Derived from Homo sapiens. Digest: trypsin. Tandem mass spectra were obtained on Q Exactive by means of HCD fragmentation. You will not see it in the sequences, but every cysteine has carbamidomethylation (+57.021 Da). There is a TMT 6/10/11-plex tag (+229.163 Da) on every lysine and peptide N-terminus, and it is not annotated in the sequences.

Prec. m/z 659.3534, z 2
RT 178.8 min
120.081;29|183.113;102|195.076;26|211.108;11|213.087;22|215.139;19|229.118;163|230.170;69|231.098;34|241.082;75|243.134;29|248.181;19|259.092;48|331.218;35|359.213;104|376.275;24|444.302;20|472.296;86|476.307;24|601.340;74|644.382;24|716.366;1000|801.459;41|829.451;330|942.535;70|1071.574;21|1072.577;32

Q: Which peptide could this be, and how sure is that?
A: EIEDIIEEV (firm)

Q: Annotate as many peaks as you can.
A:
m/z 215.139: IE-CO internal
m/z 229.118: y2-H2O
m/z 230.170: intact tag
m/z 231.098: EE-CO internal
m/z 241.082: EE-H2O internal
m/z 243.134: IE internal
m/z 259.092: EE internal
m/z 331.218: a1
m/z 359.213: b1
m/z 444.302: a2
m/z 472.296: b2
m/z 601.340: b3
m/z 716.366: b4
m/z 801.459: a5
m/z 829.451: b5
m/z 942.535: b6
m/z 1071.574: b7

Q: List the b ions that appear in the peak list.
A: b1, b2, b3, b4, b5, b6 and b7.

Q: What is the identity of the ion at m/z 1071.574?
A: m/z 1071.574 is due to b7, that is, the first 7 residues (EIEDIIE), charge 1+.